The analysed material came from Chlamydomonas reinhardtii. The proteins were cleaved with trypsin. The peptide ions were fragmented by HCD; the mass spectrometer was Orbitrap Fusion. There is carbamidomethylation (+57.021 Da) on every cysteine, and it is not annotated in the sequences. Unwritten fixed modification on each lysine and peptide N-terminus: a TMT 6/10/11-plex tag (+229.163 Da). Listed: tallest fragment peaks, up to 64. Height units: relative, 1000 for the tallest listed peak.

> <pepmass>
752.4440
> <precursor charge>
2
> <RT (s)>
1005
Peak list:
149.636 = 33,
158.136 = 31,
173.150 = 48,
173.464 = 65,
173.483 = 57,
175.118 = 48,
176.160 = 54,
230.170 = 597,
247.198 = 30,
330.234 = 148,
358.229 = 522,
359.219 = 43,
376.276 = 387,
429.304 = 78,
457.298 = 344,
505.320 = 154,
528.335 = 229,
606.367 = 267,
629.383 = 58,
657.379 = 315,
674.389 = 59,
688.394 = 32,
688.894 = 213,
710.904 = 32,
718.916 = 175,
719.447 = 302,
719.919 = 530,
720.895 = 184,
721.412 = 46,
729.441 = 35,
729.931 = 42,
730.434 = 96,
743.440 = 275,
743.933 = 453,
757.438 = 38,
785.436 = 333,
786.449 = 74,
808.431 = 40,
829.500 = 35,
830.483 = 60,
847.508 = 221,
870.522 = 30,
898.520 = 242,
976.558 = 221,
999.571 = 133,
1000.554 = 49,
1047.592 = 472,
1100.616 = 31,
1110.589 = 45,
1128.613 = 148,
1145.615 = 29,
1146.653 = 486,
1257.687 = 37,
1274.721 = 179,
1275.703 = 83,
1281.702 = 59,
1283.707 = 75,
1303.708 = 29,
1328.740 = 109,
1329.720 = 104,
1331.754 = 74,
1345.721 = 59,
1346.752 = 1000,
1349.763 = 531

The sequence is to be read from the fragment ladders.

Precursor m/z = 752.4440, charge = 2+, neutral mass = 1502.873 Da.

y series | from C-terminus | start H2O + H+ (19.018):
y1 376.276: +357.258 = K(+229.16)
y2 505.320: +129.044 = E
y3 606.367: +101.047 = T
y4 719.447: +113.080 = L/I
y5 847.508: +128.061 = Q
y6 976.558: +129.050 = E
y7 1047.592: +71.034 = A
y8 1146.653: +99.061 = V
Beyond the last y ion, up to the whole peptide (MH+): 357.23 = Q with the terminal +229.16

In the b series, reading runs from the N-terminus and begins at a proton (1.007):
b1 358.229: +357.222 = Q with the terminal +229.16
b2 457.298: +99.069 = V
b3 528.335: +71.037 = A
b4 657.379: +129.044 = E
b5 785.436: +128.057 = Q
b6 898.520: +113.084 = L/I
b7 999.571: +101.051 = T
b8 1128.613: +129.042 = E
From: last b ion; to: whole peptide (MH+ - H2O); difference: 357.26 = K(+229.16)

The match is the peptide QVAEQLTEK. Its calculated mass is 1502.871 Da. The mass differences alone cannot distinguish L from I.

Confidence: 99%
Annotated peaks: tag ion 230.17, a1 330.23, b1 358.23, y1 376.28, a2 429.30, b2 457.30, y2 505.32, b3 528.34, y3 606.37, a4 629.38, b4 657.38, y4 719.45, prec-H2O++ 743.44, prec-NH3++ 743.93, a5 757.44, b5 785.44, y5-H2O 829.50, y5-NH3 830.48, y5 847.51, a6 870.52, b6 898.52, y6 976.56, b7 999.57, y7 1047.59, a8 1100.62, b8 1128.61, y8 1146.65